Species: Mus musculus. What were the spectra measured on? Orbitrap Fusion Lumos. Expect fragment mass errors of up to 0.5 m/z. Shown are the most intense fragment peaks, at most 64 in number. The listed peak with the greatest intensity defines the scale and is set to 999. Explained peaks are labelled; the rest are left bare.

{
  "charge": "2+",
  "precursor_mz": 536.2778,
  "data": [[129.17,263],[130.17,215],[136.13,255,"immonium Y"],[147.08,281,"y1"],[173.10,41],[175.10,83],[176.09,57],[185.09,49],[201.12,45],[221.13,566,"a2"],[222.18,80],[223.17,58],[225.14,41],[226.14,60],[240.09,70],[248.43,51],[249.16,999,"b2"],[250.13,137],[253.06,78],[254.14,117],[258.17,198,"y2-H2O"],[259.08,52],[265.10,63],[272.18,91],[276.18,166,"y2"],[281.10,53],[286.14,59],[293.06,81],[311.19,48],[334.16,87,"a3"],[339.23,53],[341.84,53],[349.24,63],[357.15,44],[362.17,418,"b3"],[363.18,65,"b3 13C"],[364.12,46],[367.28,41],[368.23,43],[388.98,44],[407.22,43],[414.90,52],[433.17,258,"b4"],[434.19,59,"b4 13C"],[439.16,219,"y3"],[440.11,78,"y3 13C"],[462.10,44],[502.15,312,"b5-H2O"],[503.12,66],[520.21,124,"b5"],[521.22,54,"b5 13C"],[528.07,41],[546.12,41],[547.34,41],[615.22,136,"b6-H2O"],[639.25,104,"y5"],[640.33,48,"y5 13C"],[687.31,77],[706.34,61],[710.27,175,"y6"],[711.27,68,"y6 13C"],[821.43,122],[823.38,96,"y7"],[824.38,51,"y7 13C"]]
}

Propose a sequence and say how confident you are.
(-17.03)-QHLASIYEK
Certainty: 0.99

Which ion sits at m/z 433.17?
The peak at m/z 433.17 belongs to b4, i.e. the first 4 residues (QHLA), charge 1+.